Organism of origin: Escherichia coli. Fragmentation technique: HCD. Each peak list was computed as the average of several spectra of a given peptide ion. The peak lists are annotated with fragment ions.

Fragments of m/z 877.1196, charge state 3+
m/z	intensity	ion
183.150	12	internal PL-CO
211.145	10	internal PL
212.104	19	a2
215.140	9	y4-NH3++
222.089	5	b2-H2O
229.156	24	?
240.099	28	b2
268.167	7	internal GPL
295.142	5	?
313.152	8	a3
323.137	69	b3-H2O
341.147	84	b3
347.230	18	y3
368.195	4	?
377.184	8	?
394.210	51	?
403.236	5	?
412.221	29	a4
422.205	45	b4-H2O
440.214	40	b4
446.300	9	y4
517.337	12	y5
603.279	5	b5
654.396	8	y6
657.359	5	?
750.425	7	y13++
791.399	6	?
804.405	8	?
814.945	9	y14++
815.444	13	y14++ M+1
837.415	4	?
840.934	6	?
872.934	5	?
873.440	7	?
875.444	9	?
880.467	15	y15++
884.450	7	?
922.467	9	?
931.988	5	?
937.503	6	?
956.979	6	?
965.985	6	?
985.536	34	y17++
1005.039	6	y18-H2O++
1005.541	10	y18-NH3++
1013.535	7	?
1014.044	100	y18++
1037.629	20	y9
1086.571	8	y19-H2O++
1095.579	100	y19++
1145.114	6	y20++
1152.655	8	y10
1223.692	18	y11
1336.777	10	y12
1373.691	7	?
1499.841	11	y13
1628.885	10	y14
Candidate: Q[-17.0265]QTVYGPLMEYIADNRIHAVSIK
Posterior probability: 0.99
Runners-up: none found
Mods: cyclisation to pyroglutamate on Q1 | Molecular formula: C118H185N31O35S | Calculated mass: 2628.3370 Da | Explained intensity: 80% | Order not fixed by the main ion series: Q1-Q2, P7-L8, N15-I17, S21-K23